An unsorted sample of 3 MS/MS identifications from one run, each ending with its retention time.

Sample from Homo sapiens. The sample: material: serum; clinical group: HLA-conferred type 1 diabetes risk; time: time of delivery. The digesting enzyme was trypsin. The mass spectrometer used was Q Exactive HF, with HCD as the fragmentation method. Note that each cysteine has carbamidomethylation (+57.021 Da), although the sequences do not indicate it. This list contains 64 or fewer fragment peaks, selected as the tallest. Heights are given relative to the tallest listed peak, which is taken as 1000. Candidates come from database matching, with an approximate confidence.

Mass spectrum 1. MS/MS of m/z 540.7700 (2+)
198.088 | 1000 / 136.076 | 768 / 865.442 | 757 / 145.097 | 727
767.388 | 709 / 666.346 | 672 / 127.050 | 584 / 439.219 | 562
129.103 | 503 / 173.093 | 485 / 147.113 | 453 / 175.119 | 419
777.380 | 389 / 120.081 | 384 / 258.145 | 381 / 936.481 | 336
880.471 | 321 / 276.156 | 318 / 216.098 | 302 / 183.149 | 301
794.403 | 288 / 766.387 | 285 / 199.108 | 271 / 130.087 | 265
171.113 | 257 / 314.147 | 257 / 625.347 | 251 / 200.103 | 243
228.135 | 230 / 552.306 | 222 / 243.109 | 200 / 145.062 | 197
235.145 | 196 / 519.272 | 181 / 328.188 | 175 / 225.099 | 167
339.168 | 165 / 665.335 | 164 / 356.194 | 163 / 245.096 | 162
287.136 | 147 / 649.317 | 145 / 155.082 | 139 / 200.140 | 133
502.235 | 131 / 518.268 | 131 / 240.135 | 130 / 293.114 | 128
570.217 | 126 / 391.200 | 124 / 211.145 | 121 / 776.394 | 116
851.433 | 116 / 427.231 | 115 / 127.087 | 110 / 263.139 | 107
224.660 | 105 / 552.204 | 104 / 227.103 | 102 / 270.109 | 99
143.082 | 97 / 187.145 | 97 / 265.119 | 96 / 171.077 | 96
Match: [Carbamyl]-TAAQNLYEK 90%
Fragment annotation: y1-18 = 129.10, y1-17 = 130.09, immonium Y = 136.08, internal-AA = 143.08, b1 = 145.06, y1 = 147.11, b2-18 = 198.09, internal-AQ = 200.10, internal-NL-28 = 200.14, b2 = 216.10, internal-NL = 228.14, internal-QN = 243.11, y2-18 = 258.15, internal-YE-28 = 265.12, y2 = 276.16, b3 = 287.14, internal-YE = 293.11, internal-AQN = 314.15, internal-QNL = 356.19, internal-NLY = 391.20, internal-AQNL = 427.23, y3 = 439.22, y4 = 552.31, y5-17 = 649.32, y5 = 666.35, y6-18 = 776.39, y6-17 = 777.38, y6 = 794.40, y7 = 865.44, y8 = 936.48
Retention time: 19.0 min

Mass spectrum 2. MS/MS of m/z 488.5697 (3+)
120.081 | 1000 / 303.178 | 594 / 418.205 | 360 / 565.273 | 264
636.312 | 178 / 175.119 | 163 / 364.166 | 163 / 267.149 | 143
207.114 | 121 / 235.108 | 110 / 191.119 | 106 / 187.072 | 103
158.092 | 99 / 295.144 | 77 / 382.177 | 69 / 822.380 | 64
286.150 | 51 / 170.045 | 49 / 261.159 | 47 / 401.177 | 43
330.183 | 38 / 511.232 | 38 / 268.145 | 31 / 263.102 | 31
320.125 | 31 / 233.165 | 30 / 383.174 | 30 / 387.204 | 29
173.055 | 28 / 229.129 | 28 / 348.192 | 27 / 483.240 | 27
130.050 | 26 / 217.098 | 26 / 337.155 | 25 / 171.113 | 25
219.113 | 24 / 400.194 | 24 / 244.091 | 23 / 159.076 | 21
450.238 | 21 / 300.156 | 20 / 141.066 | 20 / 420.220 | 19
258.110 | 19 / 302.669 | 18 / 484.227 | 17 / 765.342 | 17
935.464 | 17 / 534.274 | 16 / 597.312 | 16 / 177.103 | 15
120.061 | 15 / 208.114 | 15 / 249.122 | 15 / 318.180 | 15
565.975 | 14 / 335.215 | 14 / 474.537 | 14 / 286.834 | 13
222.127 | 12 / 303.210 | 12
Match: FFSFLGEAFDGAR 99%
Fragment annotation: immonium F = 120.08, y1-17 = 158.09, internal-GE-28 = 159.08, internal-LG = 171.11, internal-DG = 173.06, y1 = 175.12, internal-GE = 187.07, internal-AF-28 = 191.12, internal-FS-28 = 207.11, internal-FS-18 = 217.10, internal-AF = 219.11, y2-17 = 229.13, internal-FL-28 = 233.17, internal-FS = 235.11, internal-DGA = 244.09, internal-GEA = 258.11, internal-FL = 261.16, internal-FD = 263.10, a2 = 267.15, y3-17 = 286.15, b2 = 295.14, internal-LGE = 300.16, y3 = 303.18, internal-FLG = 318.18, internal-FDG = 320.13, internal-SFL-18 = 330.18, internal-SFL = 348.19, b3-18 = 364.17, b3 = 382.18, y4-18 = 400.19, y4-17 = 401.18, y4 = 418.21, b4-18 = 511.23, y5 = 565.27, y6 = 636.31, y8 = 822.38, y9 = 935.46
Retention time: 37.7 min

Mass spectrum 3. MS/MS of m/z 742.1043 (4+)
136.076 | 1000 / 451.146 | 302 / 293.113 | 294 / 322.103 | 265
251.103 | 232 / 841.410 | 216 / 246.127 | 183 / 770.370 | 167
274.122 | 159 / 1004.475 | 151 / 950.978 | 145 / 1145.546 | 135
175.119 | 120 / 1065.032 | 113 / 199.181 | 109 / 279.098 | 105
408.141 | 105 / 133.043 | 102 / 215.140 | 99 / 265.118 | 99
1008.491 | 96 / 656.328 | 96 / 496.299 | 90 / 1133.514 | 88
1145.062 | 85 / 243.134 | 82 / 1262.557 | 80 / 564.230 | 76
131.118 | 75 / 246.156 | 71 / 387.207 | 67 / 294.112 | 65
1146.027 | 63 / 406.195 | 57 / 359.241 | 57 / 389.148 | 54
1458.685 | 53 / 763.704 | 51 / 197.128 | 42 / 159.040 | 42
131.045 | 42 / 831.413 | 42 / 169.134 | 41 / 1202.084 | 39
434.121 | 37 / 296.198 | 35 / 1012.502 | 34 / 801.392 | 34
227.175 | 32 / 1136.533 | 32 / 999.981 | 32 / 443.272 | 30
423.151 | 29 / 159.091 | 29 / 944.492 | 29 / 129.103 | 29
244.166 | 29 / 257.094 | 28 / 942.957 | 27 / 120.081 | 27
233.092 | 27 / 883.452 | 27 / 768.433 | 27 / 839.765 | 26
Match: [Carbamyl]-DYELLCLDGTRKPVEEYANCHLAR 90%
Fragment annotation: a1 = 131.05, immonium C(cam) = 133.04, immonium Y = 136.08, b1 = 159.04, internal-PV-28 = 169.13, y1 = 175.12, internal-PV = 197.13, internal-LL-28 = 199.18, internal-EL-28 = 215.14, internal-LL = 227.18, internal-EL = 243.13, internal-LC-28 = 246.13, y2 = 246.16, internal-YE-28 = 265.12, internal-LC = 274.12, internal-YE = 293.11, a2 = 294.11, b2 = 322.10, y3 = 359.24, internal-LLC = 387.21, internal-CLD = 389.15, internal-YEL = 406.20, a3 = 423.15, internal-GTRK = 443.27, b3 = 451.15, y4 = 496.30, b4 = 564.23, y5 = 656.33, y19^3 = 763.70, y6 = 770.37, y20^3 = 801.39, y7 = 841.41, y16^2 = 950.98, y17-17^2 = 999.98, y8 = 1004.48, y17^2 = 1008.49, y18^2 = 1065.03, y9 = 1133.51, y19-17^2 = 1136.53, y19^2 = 1145.06, y10 = 1262.56, y12 = 1458.69
Retention time: 29.5 min